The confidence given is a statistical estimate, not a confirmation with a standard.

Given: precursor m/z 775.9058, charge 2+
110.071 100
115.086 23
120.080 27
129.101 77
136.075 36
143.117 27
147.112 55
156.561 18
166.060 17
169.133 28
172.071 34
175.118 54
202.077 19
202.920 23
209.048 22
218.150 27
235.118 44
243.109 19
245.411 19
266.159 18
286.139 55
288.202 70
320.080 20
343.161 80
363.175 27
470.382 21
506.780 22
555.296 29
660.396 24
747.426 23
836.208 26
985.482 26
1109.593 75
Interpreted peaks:
110.071 Imm-H
343.161 b_4
129.101 y_1-H2O
1109.593 y_10
147.112 y_1
286.139 b_3
235.118 int. PH
555.296 y_10²⁺
363.175 int. PHQ
218.150 y_2
660.396 y_6
747.426 y_7
506.780 y_9²⁺
Suggested sequence: DGLGVPHQSVTIEAK
Certainty: 0.99
Modifications: none
Theoretical neutral mass: 1549.8100 Da
Precursor mass error: -8.4 ppm
Intensity explained: 54%
Cleavages seen: 8 of 14
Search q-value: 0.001
Stretches of unproven order: D1-L3, H7-Q8, V10-E13

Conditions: Sample organism: Nitrospira moscoviensis. Digest: trypsin. Instrument: Q Exactive.